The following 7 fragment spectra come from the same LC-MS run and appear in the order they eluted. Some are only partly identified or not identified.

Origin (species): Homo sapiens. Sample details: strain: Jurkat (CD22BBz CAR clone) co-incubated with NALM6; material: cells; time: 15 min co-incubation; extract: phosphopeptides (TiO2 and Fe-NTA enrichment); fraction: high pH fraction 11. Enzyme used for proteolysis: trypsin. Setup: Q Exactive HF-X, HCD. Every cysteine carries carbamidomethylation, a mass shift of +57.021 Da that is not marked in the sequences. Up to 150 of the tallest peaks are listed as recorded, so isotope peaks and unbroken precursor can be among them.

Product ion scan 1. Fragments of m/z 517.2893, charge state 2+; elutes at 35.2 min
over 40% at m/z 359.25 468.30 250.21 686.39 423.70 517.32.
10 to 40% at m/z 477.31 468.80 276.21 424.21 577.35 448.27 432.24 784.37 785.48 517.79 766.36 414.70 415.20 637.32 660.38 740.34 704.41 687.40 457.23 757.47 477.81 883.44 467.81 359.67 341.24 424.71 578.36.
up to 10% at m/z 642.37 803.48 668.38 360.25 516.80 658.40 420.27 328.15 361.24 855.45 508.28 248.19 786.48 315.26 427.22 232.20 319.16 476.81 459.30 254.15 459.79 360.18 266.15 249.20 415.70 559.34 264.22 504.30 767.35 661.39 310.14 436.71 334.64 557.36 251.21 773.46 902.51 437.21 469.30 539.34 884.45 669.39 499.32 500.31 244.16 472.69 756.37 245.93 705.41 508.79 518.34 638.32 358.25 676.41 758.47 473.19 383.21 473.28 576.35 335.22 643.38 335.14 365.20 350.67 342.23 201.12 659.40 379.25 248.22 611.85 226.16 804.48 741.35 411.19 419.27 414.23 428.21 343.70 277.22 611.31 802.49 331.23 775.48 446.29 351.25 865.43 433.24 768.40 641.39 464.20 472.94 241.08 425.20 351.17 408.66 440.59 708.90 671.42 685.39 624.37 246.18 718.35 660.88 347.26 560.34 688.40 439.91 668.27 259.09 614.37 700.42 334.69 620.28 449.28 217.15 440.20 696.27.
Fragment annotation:
250.21 → y2
379.25 → y3
577.35 → y5
276.21 → b2
457.23 → b3
784.37 → b6
883.44 → b7
232.20 → y2-18
361.24 → y3-18
559.34 → y5-18
660.38 → y6-98
427.22 → y7-18(2+)
359.25 → b3-98
440.20 → b3-17
557.36 → b5-98
637.32 → b5-18
319.16 → b5-18(2+)
686.39 → b6-98
766.36 → b6-18
767.35 → b6-17
343.70 → b6-98(2+)
865.43 → b7-18
248.22 → a2
756.37 → a6
855.45 → a7
468.30 → parent-98(2+)
508.28 → parent-18(2+)
310.14 → internal PTE-18
328.15 → internal PTE
251.21 → y2 iso1
277.22 → b2 iso1
360.25 → b3-98 iso1
468.80 → parent-98(2+) iso1
469.30 → parent-98(2+) iso2
508.79 → parent-18(2+) iso1
578.36 → y5 iso1
638.32 → b5-18 iso1
661.39 → y6-98 iso1
687.40 → b6-98 iso1
688.40 → b6-98 iso2
884.45 → b7 iso1
Best match: R(+6)LT(ph)PTEVK(+4) (firm)
Monoisotopic mass: 1032.5614 Da; Source protein: Proteasome subunit alpha type-2 (PSMA2, P25787); Order not shown by the fragments: R1-L2, P4-T5

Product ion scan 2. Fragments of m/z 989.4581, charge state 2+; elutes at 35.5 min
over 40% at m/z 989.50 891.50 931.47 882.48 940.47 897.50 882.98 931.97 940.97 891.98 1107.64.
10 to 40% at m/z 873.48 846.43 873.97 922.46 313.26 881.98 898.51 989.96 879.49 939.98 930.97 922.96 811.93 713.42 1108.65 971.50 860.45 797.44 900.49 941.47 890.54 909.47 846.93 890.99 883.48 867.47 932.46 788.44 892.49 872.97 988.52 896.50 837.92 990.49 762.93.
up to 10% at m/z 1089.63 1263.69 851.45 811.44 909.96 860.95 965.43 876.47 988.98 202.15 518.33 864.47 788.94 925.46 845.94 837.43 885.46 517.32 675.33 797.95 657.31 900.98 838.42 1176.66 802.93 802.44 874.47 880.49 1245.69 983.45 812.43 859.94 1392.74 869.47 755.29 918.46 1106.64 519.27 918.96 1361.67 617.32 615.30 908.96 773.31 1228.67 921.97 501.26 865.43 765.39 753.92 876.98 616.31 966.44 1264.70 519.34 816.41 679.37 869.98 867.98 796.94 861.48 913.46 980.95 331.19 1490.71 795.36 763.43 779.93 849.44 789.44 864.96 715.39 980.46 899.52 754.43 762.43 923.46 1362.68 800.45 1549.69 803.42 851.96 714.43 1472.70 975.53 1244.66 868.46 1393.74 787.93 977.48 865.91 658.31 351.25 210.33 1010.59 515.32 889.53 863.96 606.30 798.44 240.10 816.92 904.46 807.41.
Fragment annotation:
313.26 → y2
515.32 → y4
713.42 → y6
800.45 → y7
897.50 → y8
1010.59 → y9
1107.64 → y10
1361.67 → y12
1490.71 → y13
811.93 → y14(2+)
879.49 → y8-18
1089.63 → y10-18
1176.66 → y11-98
1263.69 → y12-98
1392.74 → y13-98
1472.70 → y13-18
762.93 → y14-98(2+)
803.42 → y14-17(2+)
846.43 → y15-98(2+)
519.27 → b5-98
606.30 → b6-98
773.31 → b7-98
983.45 → b9-98
940.47 → parent-98(2+)
980.46 → parent-18(2+)
714.43 → y6 iso1
763.43 → y14-98(2+) iso1
812.43 → y14(2+) iso1
846.93 → y15-98(2+) iso1
880.49 → y8-18 iso1
898.51 → y8 iso1
899.52 → y8 iso2
940.97 → parent-98(2+) iso1
941.47 → parent-98(2+) iso2
1108.65 → y10 iso1
1264.70 → y12-98 iso1
1362.68 → y12 iso1
1393.74 → y13-98 iso1
Best match: TSS(ph)K(+4)ESS(ph)PIPSPTSDR(+6)K(+4) (tentative) or T(ph)SSK(+4)ESS(ph)PIPSPTSDR(+6)K(+4) (speculative) or TSS(ph)K(+4)ES(ph)SPIPSPTSDR(+6)K(+4) (speculative)
Localization is not certain.
Source protein: Spectrin beta chain, non-erythrocytic 1 (SPTBN1, Q01082)

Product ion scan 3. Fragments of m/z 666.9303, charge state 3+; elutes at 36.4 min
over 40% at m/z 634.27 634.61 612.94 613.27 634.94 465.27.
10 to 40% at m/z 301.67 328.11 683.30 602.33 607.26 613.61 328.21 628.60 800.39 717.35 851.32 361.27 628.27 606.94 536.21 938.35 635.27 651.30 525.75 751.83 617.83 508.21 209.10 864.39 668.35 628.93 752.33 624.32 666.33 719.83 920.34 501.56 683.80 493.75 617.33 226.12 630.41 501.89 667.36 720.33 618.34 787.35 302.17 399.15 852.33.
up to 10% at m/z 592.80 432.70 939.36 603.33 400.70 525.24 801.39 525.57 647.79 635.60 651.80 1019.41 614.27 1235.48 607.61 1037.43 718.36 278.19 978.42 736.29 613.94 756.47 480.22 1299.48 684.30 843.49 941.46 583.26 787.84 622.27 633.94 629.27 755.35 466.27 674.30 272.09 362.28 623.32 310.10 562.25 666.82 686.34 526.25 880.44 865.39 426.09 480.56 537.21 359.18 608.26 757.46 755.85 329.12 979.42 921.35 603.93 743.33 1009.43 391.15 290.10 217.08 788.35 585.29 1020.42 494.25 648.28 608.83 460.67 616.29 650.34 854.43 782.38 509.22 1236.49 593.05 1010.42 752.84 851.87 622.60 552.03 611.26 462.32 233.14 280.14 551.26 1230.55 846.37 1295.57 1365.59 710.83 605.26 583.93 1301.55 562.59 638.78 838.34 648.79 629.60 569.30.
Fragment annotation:
328.21 → y2
465.27 → y3
233.14 → y3(2+)
602.33 → y4
301.67 → y4(2+)
717.35 → y5
359.18 → y5(2+)
864.39 → y6
432.70 → y6(2+)
525.75 → y8(2+)
583.26 → y9(2+)
647.79 → y10(2+)
1365.59 → y11
683.30 → y11(2+)
751.83 → y12(2+)
787.35 → y13(2+)
525.24 → y13(3+)
851.87 → y14(2+)
611.26 → y15(3+)
426.09 → b3
800.39 → y6-64
846.37 → y6-18
400.70 → y6-64(2+)
493.75 → y8-64(2+)
551.26 → y9-64(2+)
638.78 → y10-18(2+)
651.30 → y11-64(2+)
674.30 → y11-18(2+)
719.83 → y12-64(2+)
755.35 → y13-64(2+)
328.11 → b3-98
399.15 → b4-98
536.21 → b5-98
736.29 → b7-98
851.32 → b8-98
938.35 → b9-98
1037.43 → b10-98
1299.48 → b12-98
634.27 → parent-98(3+)
209.10 → internal AH
280.14 → internal AHA
302.17 → y4(2+) iso1
329.12 → b3-98 iso1
466.27 → y3 iso1
494.25 → y8-64(2+) iso1
525.57 → y13(3+) iso1
526.25 → y8(2+) iso1
537.21 → b5-98 iso1
603.33 → y4 iso1
634.61 → parent-98(3+) iso1
634.94 → parent-98(3+) iso2
635.27 → parent-98(3+) iso3
648.28 → y10(2+) iso1
648.79 → y10(2+) iso2
651.80 → y11-64(2+) iso1
683.80 → y11(2+) iso1
684.30 → y11(2+) iso2
718.36 → y5 iso1
720.33 → y12-64(2+) iso1
752.33 → y12(2+) iso1
752.84 → y12(2+) iso2
755.85 → y13-64(2+) iso1
801.39 → y6-64 iso1
865.39 → y6 iso1
939.36 → b9-98 iso1
Best match: S(ph)EEAHAEDSVM(ox)DHHFR(+6) (firm)
Monoisotopic mass: 1997.7670 Da; Source protein: SERPINE1 mRNA-binding protein 1 (SERBP1, Q8NC51); Order not shown by the fragments: S9-V10, F15-R16

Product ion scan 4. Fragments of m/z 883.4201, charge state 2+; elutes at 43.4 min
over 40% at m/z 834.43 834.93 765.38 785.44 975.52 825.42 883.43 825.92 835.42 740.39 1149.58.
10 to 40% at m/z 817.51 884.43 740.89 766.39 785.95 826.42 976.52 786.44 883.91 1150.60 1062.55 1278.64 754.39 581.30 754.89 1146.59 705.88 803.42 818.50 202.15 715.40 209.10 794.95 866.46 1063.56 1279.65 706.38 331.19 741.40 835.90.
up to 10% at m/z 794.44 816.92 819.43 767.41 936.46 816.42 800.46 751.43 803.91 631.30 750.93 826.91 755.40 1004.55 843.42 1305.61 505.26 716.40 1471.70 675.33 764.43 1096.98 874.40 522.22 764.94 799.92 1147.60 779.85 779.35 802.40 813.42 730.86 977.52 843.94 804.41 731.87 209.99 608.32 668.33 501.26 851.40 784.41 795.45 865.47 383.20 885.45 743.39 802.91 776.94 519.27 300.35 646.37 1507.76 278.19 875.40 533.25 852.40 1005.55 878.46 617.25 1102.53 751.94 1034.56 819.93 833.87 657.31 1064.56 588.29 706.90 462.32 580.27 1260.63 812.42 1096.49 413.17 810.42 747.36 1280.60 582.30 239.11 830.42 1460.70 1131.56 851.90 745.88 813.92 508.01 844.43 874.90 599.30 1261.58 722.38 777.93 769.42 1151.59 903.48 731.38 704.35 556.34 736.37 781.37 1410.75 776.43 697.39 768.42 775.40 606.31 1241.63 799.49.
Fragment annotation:
383.20 → y3
581.30 → y5
668.33 → y6
765.38 → y7
878.46 → y8
975.52 → y9
1062.55 → y10
1149.58 → y11
1278.64 → y12
1410.75 → y13
705.88 → y13(2+)
617.25 → b5
1260.63 → y12-18
631.30 → y12-17(2+)
740.39 → y14-98(2+)
519.27 → b5-98
606.31 → b6-98
903.48 → b9-98
834.43 → parent-98(2+)
582.30 → y5 iso1
706.38 → y13(2+) iso1
740.89 → y14-98(2+) iso1
741.40 → y14-98(2+) iso2
766.39 → y7 iso1
834.93 → parent-98(2+) iso1
976.52 → y9 iso1
977.52 → y9 iso2
1063.56 → y10 iso1
1064.56 → y10 iso2
1150.60 → y11 iso1
1151.59 → y11 iso2
1279.65 → y12 iso1
Best match: TSS(ph)K(+4)ESSPIPSPTSDR(+6) (fair) or T(ph)SSK(+4)ESSPIPSPTSDR(+6) (speculative)
Localization is not certain.
Source protein: Spectrin beta chain, non-erythrocytic 1 (SPTBN1, Q01082)

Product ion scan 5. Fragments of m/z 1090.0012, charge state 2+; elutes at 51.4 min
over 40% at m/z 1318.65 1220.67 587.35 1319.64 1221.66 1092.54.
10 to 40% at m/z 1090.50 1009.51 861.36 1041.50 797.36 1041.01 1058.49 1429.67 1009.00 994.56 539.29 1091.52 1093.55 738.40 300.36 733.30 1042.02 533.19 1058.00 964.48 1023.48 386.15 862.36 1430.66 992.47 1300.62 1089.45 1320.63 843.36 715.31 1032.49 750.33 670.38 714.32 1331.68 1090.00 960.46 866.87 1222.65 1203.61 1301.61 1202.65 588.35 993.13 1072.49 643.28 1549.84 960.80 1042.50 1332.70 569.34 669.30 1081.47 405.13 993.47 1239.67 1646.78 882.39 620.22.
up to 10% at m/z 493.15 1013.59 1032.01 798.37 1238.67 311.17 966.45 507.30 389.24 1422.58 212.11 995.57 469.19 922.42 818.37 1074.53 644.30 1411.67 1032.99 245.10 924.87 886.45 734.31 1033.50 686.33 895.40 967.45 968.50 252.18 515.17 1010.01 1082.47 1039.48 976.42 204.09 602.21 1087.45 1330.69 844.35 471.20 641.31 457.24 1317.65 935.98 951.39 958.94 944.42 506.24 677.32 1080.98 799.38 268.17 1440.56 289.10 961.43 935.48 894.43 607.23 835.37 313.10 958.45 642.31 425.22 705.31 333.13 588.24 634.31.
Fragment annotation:
252.18 → y2
389.24 → y3
587.35 → y5
882.39 → y7
1092.54 → y9
1318.65 → y11
1646.78 → y14
245.10 → b2
405.13 → b3
533.19 → b4
620.22 → b5
733.30 → b6
861.36 → b7
1087.45 → b9
569.34 → y5-18
670.38 → y6-98
994.56 → y9-98
1074.53 → y9-18
1220.67 → y11-98
1300.62 → y11-18
1429.67 → y12-17
469.19 → b4-64
515.17 → b4-18
602.21 → b5-18
669.30 → b6-64
715.31 → b6-18
797.36 → b7-64
843.36 → b7-18
844.35 → b7-17
1041.01 → parent-98(2+)
1058.00 → parent-64(2+)
1080.98 → parent-18(2+)
1081.47 → parent-17(2+)
1090.00 → parent(2+)
289.10 → internal CQ
386.15 → internal PCQ
457.24 → internal QSLQ
714.32 → internal PCQSLQ
588.35 → y5 iso1
734.31 → b6 iso1
798.37 → b7-64 iso1
799.38 → b7-64 iso2
862.36 → b7 iso1
995.57 → y9-98 iso1
1093.55 → y9 iso1
1221.66 → y11-98 iso1
1301.61 → y11-18 iso1
1319.64 → y11 iso1
Best match: M(ox)PCQSLQPEPINT(ph)PTHTK(+4) (firm)
Monoisotopic mass: 2177.9788 Da; Source protein: Proliferation marker protein Ki-67 (MKI67, P46013); Order not shown by the fragments: M1-P2, P8-E9, P10-I11, N12-T13, P14-T15, T17-K18

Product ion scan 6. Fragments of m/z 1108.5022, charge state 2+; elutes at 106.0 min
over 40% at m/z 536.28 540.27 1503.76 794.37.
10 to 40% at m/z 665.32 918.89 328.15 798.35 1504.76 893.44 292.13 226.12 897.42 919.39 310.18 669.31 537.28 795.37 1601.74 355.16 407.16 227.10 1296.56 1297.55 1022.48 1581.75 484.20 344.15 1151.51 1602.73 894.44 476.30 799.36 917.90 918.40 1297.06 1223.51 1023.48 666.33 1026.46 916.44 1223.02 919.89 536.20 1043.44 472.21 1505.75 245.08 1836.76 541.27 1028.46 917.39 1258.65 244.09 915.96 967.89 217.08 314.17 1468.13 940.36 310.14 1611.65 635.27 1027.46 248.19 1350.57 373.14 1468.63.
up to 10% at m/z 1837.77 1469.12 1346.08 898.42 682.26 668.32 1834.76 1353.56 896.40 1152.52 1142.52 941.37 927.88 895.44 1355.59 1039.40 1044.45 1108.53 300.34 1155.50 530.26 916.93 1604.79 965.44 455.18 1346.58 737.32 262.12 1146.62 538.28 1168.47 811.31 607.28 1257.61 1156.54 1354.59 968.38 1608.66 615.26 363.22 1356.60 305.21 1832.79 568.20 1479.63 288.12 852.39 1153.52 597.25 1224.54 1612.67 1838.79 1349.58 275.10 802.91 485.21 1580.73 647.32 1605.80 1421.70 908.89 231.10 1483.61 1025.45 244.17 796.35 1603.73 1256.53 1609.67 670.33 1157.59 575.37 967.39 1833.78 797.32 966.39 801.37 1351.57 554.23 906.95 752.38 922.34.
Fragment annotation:
1601.74 → y13
801.37 → y13(2+)
217.08 → b2
288.12 → b3
615.26 → b6
363.22 → y3-98
476.30 → y4-98
575.37 → y5-98
1146.62 → y10-98
1503.76 → y13-98
752.38 → y13-98(2+)
1604.79 → y14-98
802.91 → y14-98(2+)
915.96 → y16-98(2+)
597.25 → b6-18
1504.76 → y13-98 iso1
1605.80 → y14-98 iso1
Best match: SEAPETPMEEEAELVLT(ph)EK(+4) (good)
Monoisotopic mass: 2214.9793 Da; Source protein: RRP12-like protein (RRP12, Q5JTH9); Order not shown by the fragments: S1-E2, P4-T6, P7-K19

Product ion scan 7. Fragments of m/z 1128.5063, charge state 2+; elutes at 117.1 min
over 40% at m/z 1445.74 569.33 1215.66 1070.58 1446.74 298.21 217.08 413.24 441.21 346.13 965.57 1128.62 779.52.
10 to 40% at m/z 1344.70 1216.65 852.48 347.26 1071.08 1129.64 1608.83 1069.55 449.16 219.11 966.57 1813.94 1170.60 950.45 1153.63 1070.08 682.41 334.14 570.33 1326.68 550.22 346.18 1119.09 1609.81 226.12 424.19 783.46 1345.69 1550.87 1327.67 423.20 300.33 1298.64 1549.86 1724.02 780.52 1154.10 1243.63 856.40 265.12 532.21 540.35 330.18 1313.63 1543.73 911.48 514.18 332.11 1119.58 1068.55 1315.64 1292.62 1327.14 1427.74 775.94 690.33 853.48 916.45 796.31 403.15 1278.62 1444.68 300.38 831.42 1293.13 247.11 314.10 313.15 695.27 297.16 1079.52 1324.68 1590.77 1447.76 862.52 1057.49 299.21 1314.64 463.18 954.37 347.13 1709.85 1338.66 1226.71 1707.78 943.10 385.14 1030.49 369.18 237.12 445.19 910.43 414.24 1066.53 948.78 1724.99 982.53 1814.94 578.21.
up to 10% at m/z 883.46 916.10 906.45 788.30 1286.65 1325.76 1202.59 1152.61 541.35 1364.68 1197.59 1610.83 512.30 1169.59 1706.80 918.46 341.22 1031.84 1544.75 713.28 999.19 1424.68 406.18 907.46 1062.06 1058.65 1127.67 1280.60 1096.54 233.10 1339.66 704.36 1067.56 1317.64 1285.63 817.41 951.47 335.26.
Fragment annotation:
298.21 → y2
413.24 → y3
512.30 → y4
569.33 → y5
682.41 → y6
783.46 → y7
950.45 → y8
1313.63 → y11
1543.73 → y13
1706.80 → y14
219.11 → b2
334.14 → b3
449.16 → b4
550.22 → b5
713.28 → b6
852.48 → y8-98
965.57 → y9-98
1215.66 → y11-98
1344.70 → y12-98
1424.68 → y12-18
1445.74 → y13-98
1608.83 → y14-98
1709.85 → y15-98
532.21 → b5-18
695.27 → b6-18
796.31 → b7-18
1079.52 → parent-98(2+)
314.10 → internal DDT-18
332.11 → internal DDT
403.15 → internal ADDT
299.21 → y2 iso1
414.24 → y3 iso1
570.33 → y5 iso1
853.48 → y8-98 iso1
966.57 → y9-98 iso1
1446.74 → y13-98 iso1
Best match: FADDTYTESYIS(ph)TIGVDFK(+4) (firm)
Monoisotopic mass: 2254.9861 Da; Order not shown by the fragments: F1-A2, T7-E8, S9-I11, F18-K19